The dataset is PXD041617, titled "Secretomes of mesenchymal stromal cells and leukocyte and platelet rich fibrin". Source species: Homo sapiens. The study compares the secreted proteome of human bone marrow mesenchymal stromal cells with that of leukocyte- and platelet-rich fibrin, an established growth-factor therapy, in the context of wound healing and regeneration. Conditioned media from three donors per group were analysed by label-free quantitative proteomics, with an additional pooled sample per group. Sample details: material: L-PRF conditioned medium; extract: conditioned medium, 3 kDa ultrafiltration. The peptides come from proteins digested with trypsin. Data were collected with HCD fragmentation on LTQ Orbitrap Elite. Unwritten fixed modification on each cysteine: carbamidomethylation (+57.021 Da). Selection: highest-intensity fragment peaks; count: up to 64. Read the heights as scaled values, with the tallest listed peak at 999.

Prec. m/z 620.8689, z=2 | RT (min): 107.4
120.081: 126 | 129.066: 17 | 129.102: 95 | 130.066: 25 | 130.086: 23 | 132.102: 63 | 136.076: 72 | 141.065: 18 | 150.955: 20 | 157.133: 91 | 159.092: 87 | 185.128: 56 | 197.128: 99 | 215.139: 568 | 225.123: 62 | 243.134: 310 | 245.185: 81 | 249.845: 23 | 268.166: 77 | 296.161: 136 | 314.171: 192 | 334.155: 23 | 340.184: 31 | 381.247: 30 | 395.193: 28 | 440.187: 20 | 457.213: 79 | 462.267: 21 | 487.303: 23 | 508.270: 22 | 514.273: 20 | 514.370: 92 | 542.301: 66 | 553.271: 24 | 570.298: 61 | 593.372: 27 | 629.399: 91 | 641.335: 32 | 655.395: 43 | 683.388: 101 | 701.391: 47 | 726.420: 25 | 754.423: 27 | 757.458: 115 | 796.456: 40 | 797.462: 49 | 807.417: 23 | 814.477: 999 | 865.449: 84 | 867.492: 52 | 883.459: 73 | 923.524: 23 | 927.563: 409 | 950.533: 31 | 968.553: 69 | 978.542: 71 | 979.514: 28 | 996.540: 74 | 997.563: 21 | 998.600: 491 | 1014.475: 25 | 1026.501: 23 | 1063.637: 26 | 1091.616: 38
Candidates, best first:
- ELALGQDRILI (prob. 99%)
Precursor error: +3.7 ppm
Explained intensity: 72%
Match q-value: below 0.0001
Precursor neutral mass: 1239.723 Da
Peak annotations: 132.102 y1, 157.133 internal LA-CO, 185.128 internal LA, 215.139 a2, 225.123 b2-H2O, 243.134 b2, 245.185 y2, 296.161 b3-H2O, 314.171 b3, 457.213 internal GQDR, 514.370 y4, 629.399 y5, 757.458 y6, 814.477 y7, 865.449 b8-H2O, 883.459 b8, 927.563 y8, 968.553 a9, 978.542 b9-H2O, 979.514 b9-NH3, 996.540 b9, 998.600 y9, 1091.616 b10-H2O